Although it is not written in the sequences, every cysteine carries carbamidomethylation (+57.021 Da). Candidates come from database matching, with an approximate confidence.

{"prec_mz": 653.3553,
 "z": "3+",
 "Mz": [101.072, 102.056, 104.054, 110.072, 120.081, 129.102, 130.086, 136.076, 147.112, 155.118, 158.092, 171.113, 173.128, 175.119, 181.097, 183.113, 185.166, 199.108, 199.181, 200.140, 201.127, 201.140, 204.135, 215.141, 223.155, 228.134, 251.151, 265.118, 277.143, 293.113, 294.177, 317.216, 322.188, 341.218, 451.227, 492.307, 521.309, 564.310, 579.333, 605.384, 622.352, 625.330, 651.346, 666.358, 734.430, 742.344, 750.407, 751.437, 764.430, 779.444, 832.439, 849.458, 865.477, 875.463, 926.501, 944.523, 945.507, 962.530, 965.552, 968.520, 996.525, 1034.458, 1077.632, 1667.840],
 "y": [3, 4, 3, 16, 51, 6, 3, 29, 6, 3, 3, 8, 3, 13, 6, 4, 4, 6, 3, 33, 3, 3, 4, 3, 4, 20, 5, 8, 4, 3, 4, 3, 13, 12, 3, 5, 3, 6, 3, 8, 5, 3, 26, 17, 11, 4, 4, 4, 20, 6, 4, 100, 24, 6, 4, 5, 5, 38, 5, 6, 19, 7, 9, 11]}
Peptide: HRVVLEDFPTISLEFR
P(correct): 99%
PTMs: none | Chemical formula: C90H140N24O25 | Calculated mass: 1957.0421 Da | Matched intensity: 59% | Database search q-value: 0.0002 | From protein: Squalene synthase (Fdft1, Q02769) | Protein's organism: Rattus norvegicus | Neutral mass: 1957.044 Da | Residues whose order the peaks leave open: H1-V4
Peaks accounted for:
ion	m/z
Imm-E	102.056
Imm-H	110.072
Imm-F	120.081
y1-NH3	158.092
int. PT-CO	171.113
y1	175.119
int. PT-H2O	181.097
int. PT	199.108
b2-NH3	277.143
y2	322.188
y3	451.227
b4	492.307
y4	564.310
b5	605.384
y5	651.346
b6	734.430
y6	764.430
b7	849.458
y7	865.477
y8-H2O	944.523
y8-NH3	945.507
y8	962.530
b8	996.525

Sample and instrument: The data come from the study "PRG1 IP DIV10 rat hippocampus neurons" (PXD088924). Sample origin: Rattus norvegicus. Experimental condition: material: primary hippocampal neurons, immunoprecipitate; time: 10 days in vitro. Protease used: trypsin. Mass spectrometer used: Q Exactive HF-X. Fragment peaks have been charge-reduced to 1+ wherever their charge could be determined.